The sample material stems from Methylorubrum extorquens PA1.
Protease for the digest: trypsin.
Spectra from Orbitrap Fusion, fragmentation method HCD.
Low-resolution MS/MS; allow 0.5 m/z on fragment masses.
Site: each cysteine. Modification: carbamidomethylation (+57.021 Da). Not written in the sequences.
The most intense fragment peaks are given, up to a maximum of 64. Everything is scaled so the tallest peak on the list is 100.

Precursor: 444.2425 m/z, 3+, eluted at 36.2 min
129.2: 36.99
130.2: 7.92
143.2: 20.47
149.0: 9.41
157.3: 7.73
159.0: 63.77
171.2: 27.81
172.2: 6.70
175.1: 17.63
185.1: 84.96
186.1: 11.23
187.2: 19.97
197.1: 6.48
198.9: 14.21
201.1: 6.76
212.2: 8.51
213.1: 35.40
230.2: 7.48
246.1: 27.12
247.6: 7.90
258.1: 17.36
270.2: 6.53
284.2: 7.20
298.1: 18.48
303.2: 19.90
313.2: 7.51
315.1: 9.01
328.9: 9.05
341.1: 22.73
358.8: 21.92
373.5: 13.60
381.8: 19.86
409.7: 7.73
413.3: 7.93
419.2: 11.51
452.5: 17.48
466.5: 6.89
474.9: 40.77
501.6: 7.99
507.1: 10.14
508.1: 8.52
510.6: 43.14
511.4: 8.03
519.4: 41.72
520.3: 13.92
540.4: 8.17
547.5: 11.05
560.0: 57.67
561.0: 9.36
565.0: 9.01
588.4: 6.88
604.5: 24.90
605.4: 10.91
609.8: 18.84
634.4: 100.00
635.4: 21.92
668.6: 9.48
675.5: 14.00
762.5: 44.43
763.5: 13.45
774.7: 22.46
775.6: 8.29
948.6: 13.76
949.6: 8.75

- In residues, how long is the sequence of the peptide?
  Its length is 12 residues.

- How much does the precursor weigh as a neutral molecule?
  From (m/z − 1.00728) × 3 we get 1329.706 Da.

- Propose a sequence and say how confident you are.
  {"IVVAWKDGSEAR": "99%"}

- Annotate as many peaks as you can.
  175.1 y1, 246.1 y2, 519.4 y5, 634.4 y6, 762.5 y7, 381.8 y7²⁺, 948.6 y8, 474.9 y8²⁺, 510.6 y9²⁺, 560.0 y10²⁺, 609.8 y11²⁺, 213.1 b2, 157.3 y1-H2O, 185.1 a2, 284.2 a3, 159.0 immonium W, 520.3 y5 isotope, 635.4 y6 isotope, 763.5 y7 isotope, 949.6 y8 isotope

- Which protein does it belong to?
  UspA domain-containing protein (TK0001_4715, A0A2N9AVN2), residues 154 to 165; the same sequence is also encoded elsewhere (other genes: 1).

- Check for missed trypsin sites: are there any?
  1, on the C-terminal side of K6.

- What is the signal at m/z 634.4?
  The signal at m/z 634.4 corresponds to y6, namely the last 6 residues (DGSEAR), charge 1+.